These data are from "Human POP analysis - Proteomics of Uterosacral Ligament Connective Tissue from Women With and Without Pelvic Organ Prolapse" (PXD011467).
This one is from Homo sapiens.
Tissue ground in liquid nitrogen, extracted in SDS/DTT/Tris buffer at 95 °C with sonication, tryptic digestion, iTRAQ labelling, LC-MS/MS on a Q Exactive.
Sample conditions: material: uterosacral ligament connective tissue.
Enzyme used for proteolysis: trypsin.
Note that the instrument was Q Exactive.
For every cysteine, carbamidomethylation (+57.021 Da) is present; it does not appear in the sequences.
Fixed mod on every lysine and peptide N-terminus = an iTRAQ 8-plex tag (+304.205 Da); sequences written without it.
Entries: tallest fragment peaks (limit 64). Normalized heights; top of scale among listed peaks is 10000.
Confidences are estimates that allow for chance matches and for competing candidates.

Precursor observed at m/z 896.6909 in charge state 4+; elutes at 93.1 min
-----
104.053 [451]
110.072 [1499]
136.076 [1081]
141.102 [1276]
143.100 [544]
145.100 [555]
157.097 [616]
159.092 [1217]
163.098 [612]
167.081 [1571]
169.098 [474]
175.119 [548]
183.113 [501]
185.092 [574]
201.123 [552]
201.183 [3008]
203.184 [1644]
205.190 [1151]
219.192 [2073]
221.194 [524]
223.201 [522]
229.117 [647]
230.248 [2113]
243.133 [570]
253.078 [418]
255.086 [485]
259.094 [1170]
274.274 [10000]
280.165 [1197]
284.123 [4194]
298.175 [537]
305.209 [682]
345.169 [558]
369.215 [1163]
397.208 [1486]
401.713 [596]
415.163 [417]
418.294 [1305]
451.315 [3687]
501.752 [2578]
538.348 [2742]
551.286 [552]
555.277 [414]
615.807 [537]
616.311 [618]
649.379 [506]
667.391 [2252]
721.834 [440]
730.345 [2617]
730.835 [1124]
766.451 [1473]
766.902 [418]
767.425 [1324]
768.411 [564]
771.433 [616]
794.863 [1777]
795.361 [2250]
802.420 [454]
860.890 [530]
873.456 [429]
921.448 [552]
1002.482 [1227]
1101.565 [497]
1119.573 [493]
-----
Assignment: SHCIAEVENDEMPADLPSLAADFVESK via the M+1 peak - 0.75; else SHCIAEVEN(+0.98)DEMPADLPSLAADFVESK - 0.05; else other - 0.20
Deamidation and a 13C precursor both add about 1 Da.
Species: Homo sapiens | Observed mass: 3582.734 Da (M+1 peak)
Fragment annotation (top candidate):
-----
104.053 [451] imm(M)
110.072 [1499] imm(H)
136.076 [1081] ?
141.102 [1276] ?
143.100 [544] ?
145.100 [555] ?
157.097 [616] ?
159.092 [1217] ?
163.098 [612] ?
167.081 [1571] ?
169.098 [474] ?
175.119 [548] ?
183.113 [501] ?
185.092 [574] ?
201.123 [552] ?
201.183 [3008] ?
203.184 [1644] ?
205.190 [1151] ?
219.192 [2073] ?
221.194 [524] ?
223.201 [522] ?
229.117 [647] ?
230.248 [2113] ?
243.133 [570] ?
253.078 [418] ?
255.086 [485] ?
259.094 [1170] ?
274.274 [10000] ?
280.165 [1197] internal-LPS-H2O
284.123 [4194] internal-PAD
298.175 [537] internal-LPS
305.209 [682] ?
345.169 [558] b3++
369.215 [1163] internal-PSLA
397.208 [1486] internal-PADL
401.713 [596] b4++
415.163 [417] internal-MPAD
418.294 [1305] ?
451.315 [3687] y1
501.752 [2578] b6++
538.348 [2742] y2
551.286 [552] b7++
555.277 [414] internal-PSLAAD
615.807 [537] b8++
616.311 [618] b8++ isotope
649.379 [506] y3-H2O
667.391 [2252] y3
721.834 [440] b10-NH3++
730.345 [2617] b10++
730.835 [1124] ?
766.451 [1473] y4
766.902 [418] ?
767.425 [1324] ?
768.411 [564] ?
771.433 [616] ?
794.863 [1777] b11++
795.361 [2250] b11++ isotope
802.420 [454] b4
860.890 [530] ?
873.456 [429] b5
921.448 [552] ?
1002.482 [1227] b6
1101.565 [497] b7
1119.573 [493] ?
-----